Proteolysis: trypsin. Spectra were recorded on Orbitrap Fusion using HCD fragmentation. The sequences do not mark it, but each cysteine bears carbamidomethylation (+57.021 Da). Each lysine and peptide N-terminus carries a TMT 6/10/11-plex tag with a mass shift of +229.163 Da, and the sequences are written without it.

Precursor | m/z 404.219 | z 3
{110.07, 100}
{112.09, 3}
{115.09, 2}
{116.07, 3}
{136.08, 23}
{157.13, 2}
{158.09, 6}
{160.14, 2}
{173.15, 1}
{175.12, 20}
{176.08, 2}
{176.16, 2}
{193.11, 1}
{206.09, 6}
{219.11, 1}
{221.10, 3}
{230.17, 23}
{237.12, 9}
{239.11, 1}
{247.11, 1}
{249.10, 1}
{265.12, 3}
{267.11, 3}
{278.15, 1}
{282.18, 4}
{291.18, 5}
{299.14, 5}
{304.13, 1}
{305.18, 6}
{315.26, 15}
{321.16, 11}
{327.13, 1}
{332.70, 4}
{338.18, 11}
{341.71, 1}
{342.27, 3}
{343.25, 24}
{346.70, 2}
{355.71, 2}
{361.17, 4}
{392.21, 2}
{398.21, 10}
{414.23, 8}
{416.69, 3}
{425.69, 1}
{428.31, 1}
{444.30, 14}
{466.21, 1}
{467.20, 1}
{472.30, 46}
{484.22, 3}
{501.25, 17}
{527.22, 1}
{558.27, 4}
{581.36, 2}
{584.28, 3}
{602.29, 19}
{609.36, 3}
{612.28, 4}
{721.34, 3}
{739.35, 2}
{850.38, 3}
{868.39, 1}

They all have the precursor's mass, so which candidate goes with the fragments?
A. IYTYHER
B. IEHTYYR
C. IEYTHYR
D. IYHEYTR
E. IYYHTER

Chosen: B (IEHTYYR). The b and y ions that match come to 3 for A, 11 for B, 6 for C, 3 for D and 3 for E.

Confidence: 99%
Peak labels:
175.12  y_1
338.18  y_2
501.25  y_3
602.29  y_4
739.35  y_5
868.39  y_6
343.25  b_1
472.30  b_2
609.36  b_3
305.18  b_3(2+)
355.71  b_4(2+)
158.09  y_1-NH3
321.16  y_2-NH3
484.22  y_3-NH3
584.28  y_4-H2O
721.34  y_5-H2O
361.17  y_5-H2O(2+)
850.38  y_6-H2O
425.69  y_6-H2O(2+)
346.70  b_4-H2O(2+)
315.26  a_1
444.30  a_2
581.36  a_3
398.21  prec-H2O(3+)
221.10  HT-H2O internal
237.12  TY-CO internal
239.11  HT internal
247.11  TY-H2O internal
249.10  EH-H2O internal
265.12  TY internal
267.11  EH internal
299.14  YY-CO internal
327.13  YY internal
110.07  H immonium
112.09  R-NH3 immonium
136.08  Y immonium
230.17  tag ion